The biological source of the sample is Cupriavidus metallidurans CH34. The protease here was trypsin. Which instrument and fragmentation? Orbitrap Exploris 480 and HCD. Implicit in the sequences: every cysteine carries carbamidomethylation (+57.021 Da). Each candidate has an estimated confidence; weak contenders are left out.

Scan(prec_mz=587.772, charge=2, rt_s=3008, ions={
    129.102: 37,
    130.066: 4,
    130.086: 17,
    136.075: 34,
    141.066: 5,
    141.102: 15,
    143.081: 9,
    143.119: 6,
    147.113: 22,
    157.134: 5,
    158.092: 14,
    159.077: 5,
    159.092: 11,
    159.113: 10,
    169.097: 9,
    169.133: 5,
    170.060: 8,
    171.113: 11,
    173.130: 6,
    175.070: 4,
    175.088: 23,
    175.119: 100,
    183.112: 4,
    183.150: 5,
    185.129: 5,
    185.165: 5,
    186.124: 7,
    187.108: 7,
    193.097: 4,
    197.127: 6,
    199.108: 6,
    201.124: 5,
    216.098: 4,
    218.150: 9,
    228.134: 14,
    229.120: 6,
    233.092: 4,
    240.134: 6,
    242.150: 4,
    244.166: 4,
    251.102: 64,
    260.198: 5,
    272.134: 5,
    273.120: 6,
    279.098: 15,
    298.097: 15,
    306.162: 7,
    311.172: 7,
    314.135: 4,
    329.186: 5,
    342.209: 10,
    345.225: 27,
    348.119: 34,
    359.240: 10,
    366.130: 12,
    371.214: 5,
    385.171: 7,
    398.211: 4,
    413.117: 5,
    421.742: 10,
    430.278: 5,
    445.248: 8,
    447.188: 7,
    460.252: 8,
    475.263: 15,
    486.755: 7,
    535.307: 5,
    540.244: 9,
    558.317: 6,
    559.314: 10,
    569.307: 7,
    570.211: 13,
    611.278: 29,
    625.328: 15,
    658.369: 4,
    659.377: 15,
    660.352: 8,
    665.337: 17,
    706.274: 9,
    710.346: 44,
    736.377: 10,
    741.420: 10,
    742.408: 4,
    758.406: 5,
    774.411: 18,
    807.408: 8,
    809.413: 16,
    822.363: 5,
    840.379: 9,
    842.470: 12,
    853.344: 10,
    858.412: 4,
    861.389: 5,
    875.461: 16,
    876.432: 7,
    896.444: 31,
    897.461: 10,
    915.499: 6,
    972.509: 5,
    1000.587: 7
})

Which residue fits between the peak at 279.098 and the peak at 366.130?
The gap equals 87.032 and corresponds to serine (S), which has a residue mass of 87.032.

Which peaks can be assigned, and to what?
136.075	imm. Y
158.092	y1-NH3
175.119	y1
251.102	a2
272.134	y2-H2O
273.120	y2-NH3
279.098	b2
348.119	b3-H2O
366.130	b3
447.188	b4-H2O
540.244	y4
611.278	y5
710.346	y6
809.413	y7
896.444	y8

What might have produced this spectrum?
DYSVVASYDR 0.99

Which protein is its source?
Zinc-carboxypeptidase (Rmet_0979, Q1LPR1), residues 73 to 82.